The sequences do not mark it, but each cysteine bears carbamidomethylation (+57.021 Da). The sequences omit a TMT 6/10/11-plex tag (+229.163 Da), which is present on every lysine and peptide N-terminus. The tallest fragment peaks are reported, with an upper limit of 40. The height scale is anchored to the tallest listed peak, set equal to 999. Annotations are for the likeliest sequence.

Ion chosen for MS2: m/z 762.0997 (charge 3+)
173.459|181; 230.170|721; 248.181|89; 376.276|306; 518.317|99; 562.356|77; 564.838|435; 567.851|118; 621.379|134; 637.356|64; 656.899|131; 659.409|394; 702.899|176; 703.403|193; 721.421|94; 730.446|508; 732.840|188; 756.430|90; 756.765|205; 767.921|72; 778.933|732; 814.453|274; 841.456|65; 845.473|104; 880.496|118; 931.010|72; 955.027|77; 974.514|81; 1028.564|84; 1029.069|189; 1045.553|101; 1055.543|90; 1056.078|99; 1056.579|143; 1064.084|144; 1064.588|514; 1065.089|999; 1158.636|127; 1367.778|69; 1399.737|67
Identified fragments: tag ion (230.170); y1 (376.276); b9^2 (702.899); b9^2 isotope (703.403); parent-NH3^3 (756.430); parent-NH3^3 isotope (756.765); y11-H2O^2 (845.473); y5 (880.496); b13^2 (955.027)
Shortlist:
* FAENLKAGDEFVEK - 60%
Neutral mass: 2283.277 Da

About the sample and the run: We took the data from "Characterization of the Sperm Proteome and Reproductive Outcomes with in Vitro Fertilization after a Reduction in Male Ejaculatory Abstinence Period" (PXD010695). The material is from Homo sapiens. Conditions of this sample: material: sperm from semen; clinical group: normal. The proteins underwent trypsin digestion. Acquisition details: instrument Orbitrap Fusion, fragmentation HCD.